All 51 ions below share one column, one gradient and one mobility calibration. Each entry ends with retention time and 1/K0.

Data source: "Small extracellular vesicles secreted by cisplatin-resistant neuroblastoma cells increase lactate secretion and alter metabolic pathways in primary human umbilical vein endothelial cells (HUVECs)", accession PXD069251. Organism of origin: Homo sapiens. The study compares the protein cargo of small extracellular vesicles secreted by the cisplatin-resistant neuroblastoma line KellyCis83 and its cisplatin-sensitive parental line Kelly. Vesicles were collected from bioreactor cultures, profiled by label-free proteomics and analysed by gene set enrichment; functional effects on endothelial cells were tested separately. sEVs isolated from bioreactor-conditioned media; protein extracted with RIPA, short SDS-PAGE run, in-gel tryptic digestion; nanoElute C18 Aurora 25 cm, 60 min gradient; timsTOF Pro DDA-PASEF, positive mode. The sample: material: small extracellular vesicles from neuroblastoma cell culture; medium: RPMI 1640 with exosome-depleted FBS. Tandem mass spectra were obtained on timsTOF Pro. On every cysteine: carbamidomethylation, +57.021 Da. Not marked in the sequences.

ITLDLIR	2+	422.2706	35.1	0.785
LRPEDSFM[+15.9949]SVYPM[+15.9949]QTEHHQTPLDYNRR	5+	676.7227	24.5	0.918
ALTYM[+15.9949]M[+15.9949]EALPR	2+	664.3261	24.5	0.948
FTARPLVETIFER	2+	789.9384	39.4	1.056
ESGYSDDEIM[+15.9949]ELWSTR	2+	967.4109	40.8	1.112
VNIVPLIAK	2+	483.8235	35.4	0.867
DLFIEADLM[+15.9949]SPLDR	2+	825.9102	48.1	1.047
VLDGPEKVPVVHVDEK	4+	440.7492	22.9	0.800
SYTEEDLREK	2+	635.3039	11.7	0.927
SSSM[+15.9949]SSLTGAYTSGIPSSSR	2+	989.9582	25.4	1.123
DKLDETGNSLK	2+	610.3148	12.1	0.906
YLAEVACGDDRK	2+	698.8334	13.8	0.994
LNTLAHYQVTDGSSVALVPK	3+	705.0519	32.4	0.981
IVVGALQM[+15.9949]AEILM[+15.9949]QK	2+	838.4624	37.5	1.108
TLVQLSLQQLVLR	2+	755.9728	50.8	1.026
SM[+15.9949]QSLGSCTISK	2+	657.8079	13.9	0.925
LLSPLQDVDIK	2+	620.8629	38.6	0.911
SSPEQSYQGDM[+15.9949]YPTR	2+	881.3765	15.7	1.037
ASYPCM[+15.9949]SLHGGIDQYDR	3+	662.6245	21.9	0.816
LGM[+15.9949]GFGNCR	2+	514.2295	13.9	0.824
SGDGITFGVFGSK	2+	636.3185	37.9	0.920
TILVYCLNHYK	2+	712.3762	28.6	1.020
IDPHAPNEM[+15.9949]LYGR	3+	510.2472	18.8	0.793
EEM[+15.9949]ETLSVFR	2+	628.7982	29.0	0.912
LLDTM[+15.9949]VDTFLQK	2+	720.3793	38.3	0.991
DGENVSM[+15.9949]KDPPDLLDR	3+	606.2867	24.1	0.815
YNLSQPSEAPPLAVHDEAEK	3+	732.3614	26.6	0.919
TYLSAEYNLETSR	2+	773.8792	28.9	1.009
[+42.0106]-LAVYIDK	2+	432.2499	33.7	0.799
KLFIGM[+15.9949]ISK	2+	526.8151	21.6	0.855
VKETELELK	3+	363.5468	15.1	0.719
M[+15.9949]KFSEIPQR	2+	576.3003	13.6	0.892
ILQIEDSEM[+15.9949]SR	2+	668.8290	21.2	0.936
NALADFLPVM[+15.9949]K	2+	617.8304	40.1	0.899
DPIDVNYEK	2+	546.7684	21.0	0.856
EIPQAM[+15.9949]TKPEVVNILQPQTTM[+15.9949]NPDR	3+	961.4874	33.0	1.004
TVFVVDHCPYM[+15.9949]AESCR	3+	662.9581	23.6	0.844
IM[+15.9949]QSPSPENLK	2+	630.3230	15.3	0.921
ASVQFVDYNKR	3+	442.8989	18.1	0.739
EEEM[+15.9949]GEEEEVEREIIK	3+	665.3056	27.6	0.911
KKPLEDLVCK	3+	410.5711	14.4	0.728
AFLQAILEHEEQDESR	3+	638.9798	38.5	0.850
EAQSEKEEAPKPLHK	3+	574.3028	7.8	0.855
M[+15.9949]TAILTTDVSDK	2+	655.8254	22.5	0.919
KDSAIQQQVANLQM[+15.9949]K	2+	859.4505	20.4	1.069
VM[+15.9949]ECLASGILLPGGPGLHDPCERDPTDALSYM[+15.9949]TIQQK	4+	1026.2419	41.8	1.107
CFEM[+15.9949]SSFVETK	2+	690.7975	23.2	0.964
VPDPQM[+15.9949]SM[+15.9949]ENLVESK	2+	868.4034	20.7	1.096
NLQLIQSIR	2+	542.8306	32.4	0.872
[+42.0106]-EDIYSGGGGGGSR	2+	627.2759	17.2	0.890
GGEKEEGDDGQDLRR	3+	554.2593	7.8	0.806